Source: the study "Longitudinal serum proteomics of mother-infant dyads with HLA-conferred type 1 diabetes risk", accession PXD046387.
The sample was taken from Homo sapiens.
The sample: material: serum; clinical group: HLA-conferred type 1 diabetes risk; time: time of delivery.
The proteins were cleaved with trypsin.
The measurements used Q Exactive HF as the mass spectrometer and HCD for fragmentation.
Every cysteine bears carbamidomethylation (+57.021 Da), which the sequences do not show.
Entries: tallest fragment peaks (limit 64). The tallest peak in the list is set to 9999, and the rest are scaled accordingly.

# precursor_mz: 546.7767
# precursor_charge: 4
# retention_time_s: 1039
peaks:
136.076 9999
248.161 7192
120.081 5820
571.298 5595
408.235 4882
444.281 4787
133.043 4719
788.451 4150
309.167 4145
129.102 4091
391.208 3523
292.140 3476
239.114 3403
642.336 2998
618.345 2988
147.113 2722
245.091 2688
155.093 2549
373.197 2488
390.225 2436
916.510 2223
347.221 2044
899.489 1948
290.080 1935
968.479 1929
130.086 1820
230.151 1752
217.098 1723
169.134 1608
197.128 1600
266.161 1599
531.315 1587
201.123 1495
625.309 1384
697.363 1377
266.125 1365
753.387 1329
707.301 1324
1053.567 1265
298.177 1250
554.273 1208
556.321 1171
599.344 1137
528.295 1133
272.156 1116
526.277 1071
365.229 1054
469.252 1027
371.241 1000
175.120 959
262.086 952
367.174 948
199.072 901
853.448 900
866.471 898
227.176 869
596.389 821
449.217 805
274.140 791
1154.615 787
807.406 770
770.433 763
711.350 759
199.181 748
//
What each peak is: 147.113 [y1] | 248.161 [y2] | 444.281 [y4] | 531.315 [y5] | 266.161 [y5(2+)] | 618.345 [y6] | 788.451 [y8] | 916.510 [y9] | 1053.567 [y10] | 1154.615 [y11] | 807.406 [y15(2+)] | 309.167 [b2] | 408.235 [b3] | 571.298 [b4] | 642.336 [b5] | 129.102 [y1-18] | 130.086 [y1-17] | 230.151 [y2-18] | 770.433 [y8-18] | 899.489 [y9-17] | 292.140 [b2-17] | 390.225 [b3-18] | 391.208 [b3-17] | 554.273 [b4-17] | 625.309 [b5-17] | 169.134 [int PV-28] | 197.128 [int PV] | 201.123 [int VT] | 239.114 [int TH] | 262.086 [int CE-28] | 266.125 [int HQ] | 290.080 [int CE] | 298.177 [int PVT] | 367.174 [int THQ] | 133.043 [imm(C(cam))] | 136.076 [imm(Y)]
Leading candidate: [Carbamyl]-HKVYACEVTHQGLSSPVTK
Conf.: 0.45
Close rivals: HK[Carbamyl]VYACEVTHQGLSSPVTK, 0.45
The peaks do not settle the modification site.
Precursor neutral mass: 2183.078 Da